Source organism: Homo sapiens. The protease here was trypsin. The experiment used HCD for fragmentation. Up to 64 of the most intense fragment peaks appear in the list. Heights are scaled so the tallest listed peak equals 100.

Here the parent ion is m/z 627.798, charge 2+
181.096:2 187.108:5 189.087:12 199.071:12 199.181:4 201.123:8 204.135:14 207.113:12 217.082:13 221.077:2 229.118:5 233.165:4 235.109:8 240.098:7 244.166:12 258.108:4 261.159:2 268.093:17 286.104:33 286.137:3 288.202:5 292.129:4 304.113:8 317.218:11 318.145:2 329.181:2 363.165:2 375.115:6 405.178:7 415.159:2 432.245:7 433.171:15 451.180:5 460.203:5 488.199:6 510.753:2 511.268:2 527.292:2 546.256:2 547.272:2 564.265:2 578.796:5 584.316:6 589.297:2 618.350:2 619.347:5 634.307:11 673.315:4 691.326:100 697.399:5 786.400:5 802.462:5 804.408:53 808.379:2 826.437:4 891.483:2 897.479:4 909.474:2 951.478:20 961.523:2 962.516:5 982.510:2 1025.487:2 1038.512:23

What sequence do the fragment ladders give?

The precursor ion at m/z 627.798 carries charge 2+, so its neutral mass is 1253.581 Da.

Stepping through the y ions from the C-terminus, beginning from water plus a proton (19.018):
y2 204.135: +185.117 = perhaps G + K (order unknown)
y3 317.218: +113.083 = L/I
y4 432.245: +115.027 = D
y5 547.272: +115.027 = D
y6 634.307: +87.035 = S
y7 691.326: +57.019 = G
y8 804.408: +113.082 = L/I
y9 951.478: +147.070 = F
y10 1038.512: +87.034 = S
Whole peptide (MH+) minus the last y ion: 216.08 = perhaps D + T, or E + S (order unknown)

The b-ion series, read from the N-terminus, with a start of 1.007 (one proton):
b2 217.082: +216.075 = perhaps D + T, or E + S (order unknown)
b3 304.113: +87.031 = S
b4 451.180: +147.067 = F
b5 564.265: +113.085 = L/I

The steps fix [216.075 Da]SFLGSDDL[185.117 Da], where a mass stands for residues that they leave open. L stands for leucine or isoleucine, which have the same mass.

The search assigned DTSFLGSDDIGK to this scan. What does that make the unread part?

216.075: DT, 216.075 by calculation
185.117: GK, 185.116 by calculation
Peptide mass: 1253.578 Da (calculated).

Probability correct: 0.99
Peak assignments: 187.108: y2-NH3; 189.087: a2; 199.071: b2-H2O; 201.123: internal-DI-CO; 204.135: y2; 207.113: internal-SF-CO; 217.082: b2; 229.118: internal-DI; 233.165: internal-FL-CO; 235.109: internal-SF; 261.159: internal-FL; 286.104: b3-H2O; 304.113: b3; 317.218: y3; 375.115: internal-GSDD; 432.245: y4; 433.171: b4-H2O; 451.180: b4; 510.753: y10-H2O++; 546.256: b5-H2O; 547.272: y5; 564.265: b5; 634.307: y6; 673.315: y7-H2O; 691.326: y7; 786.400: y8-H2O; 804.408: y8; 951.478: y9; 1038.512: y10